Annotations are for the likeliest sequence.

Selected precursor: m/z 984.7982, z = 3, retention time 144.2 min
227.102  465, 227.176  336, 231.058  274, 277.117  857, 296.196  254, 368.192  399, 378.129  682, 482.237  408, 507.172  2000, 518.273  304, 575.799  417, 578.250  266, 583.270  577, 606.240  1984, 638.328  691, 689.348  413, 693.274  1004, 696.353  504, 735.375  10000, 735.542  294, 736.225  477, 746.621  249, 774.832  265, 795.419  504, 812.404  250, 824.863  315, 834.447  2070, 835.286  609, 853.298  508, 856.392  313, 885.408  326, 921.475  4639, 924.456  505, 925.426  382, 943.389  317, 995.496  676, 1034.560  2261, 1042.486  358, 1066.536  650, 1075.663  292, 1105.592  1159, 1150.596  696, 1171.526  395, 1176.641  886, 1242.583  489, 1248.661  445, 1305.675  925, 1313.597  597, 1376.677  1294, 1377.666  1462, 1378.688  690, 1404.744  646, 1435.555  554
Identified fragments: 482.237 (y4); 638.328 (y6); 735.375 (y7); 368.192 (y7^2); 834.447 (y8); 921.475 (y9); 1034.560 (y10); 1105.592 (y11); 1176.641 (y12); 1305.675 (y13); 1404.744 (y14); 231.058 (b2); 378.129 (b3); 507.172 (b4); 606.240 (b5); 693.274 (b6); 853.298 (b7); 1435.555 (b12); 835.286 (b7-H2O); 227.102 (PE internal); 277.117 (FE internal); 583.270 (PELDQ internal); 696.353 (PELDQL internal)
Proposed sequence: DDFEVSC[Carbamidomethyl]PELDQLVEAALSVPGVYGSR
How sure: 0.99
Formula: C128H198N32O46S
Mass error: -4.4 ppm
Matched intensity: 71%
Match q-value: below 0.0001
Residues whose order the peaks leave open: P8-Q12, G22-V23, Y24-R27

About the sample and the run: The analysed material came from Cricetulus griseus. Sample details: strain: CHO-K1 (monoclonal antibody producing); material: cells; medium: SFM-II; treatment: temperature shift to 31 °C. Digestion: trypsin. Fragmentation: HCD; instrument: Orbitrap Eclipse.